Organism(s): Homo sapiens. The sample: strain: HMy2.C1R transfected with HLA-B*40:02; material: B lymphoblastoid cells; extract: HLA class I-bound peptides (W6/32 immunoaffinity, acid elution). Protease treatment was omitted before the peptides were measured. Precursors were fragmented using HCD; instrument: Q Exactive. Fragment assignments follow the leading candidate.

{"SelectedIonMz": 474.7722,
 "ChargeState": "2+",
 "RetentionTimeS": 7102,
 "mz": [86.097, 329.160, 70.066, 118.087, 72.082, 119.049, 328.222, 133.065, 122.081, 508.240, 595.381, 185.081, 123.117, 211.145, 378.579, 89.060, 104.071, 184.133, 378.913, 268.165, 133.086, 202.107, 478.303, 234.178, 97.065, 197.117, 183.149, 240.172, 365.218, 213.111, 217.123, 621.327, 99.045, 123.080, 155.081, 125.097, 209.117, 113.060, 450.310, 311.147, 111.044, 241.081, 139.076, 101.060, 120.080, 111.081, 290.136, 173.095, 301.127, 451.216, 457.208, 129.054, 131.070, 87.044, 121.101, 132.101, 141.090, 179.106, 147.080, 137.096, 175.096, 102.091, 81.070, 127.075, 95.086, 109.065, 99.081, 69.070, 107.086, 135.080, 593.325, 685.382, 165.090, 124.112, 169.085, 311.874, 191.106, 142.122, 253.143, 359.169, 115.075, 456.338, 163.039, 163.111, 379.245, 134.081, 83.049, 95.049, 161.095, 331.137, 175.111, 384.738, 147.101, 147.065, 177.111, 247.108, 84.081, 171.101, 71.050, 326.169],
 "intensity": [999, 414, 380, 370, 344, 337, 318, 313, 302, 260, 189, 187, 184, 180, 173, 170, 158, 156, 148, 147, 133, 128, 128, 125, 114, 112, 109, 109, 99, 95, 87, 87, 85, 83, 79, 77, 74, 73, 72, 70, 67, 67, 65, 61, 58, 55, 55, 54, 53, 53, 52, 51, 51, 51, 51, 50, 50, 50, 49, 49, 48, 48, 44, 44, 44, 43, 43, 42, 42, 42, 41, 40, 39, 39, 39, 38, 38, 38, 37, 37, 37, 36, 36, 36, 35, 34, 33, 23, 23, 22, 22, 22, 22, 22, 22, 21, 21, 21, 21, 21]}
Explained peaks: y1 at 118.087, y3 at 328.222, y6 at 595.381, b2 at 241.081, b4 at 451.216, b5 at 508.240, b6 at 621.327, a3 at 326.169, a6 at 593.325, internal-LPG at 268.165, internal-PGLP at 365.218, internal-PGLPL at 478.303, immonium P at 70.066, immonium V at 72.082, immonium L/I at 86.097
Rank 1: (-17.03)-QELPGLPLV
Match probability: 0.98
Modified residues: cyclisation to pyroglutamate on the N-terminus
Molecular formula: C45H73N9O13
Calculated mass: 947.5328 Da
Explained intensity: 35%
Bond coverage: 6 of 8
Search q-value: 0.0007
Protein match: Protein SON (SON, P18583)
Position in protein: 477-485
Measured neutral mass: 947.530 Da